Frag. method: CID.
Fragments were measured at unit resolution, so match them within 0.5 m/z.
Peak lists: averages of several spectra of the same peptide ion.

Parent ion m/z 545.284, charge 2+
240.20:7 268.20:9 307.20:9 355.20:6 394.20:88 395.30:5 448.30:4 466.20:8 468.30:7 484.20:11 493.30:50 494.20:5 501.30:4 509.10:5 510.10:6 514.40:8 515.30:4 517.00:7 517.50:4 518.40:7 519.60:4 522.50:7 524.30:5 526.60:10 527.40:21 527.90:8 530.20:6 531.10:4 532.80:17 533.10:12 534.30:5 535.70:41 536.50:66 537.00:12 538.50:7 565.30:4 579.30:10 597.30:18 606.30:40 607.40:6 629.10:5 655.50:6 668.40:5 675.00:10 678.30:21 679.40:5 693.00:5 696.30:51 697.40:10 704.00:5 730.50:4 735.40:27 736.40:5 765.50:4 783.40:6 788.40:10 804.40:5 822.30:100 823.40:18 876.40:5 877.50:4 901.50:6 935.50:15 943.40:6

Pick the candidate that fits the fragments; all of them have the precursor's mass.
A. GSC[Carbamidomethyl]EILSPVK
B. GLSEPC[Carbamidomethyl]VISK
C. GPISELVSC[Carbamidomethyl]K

The answer is C. b and y ion matches: 2 for A, 4 for B and 16 for C.

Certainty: 99%
Peak identities: 240.20 = a3 | 268.20 = b3 | 307.20 = y2 | 355.20 = b4 | 394.20 = y3 | 395.30 = y3 M+1 | 466.20 = b5-H2O | 468.30 = y8^2 | 484.20 = b5 | 493.30 = y4 | 494.20 = y4 M+1 | 536.50 = prec-H2O^2 | 579.30 = b6-H2O | 597.30 = b6 | 606.30 = y5 | 607.40 = y5 M+1 | 668.40 = a7 | 678.30 = b7-H2O | 679.40 = b7-H2O M+1 | 696.30 = b7 | 697.40 = b7 M+1 | 735.40 = y6 | 736.40 = y6 M+1 | 765.50 = b8-H2O | 783.40 = b8 | 804.40 = y7-H2O | 822.30 = y7 | 823.40 = y7 M+1 | 935.50 = y8 | 943.40 = b9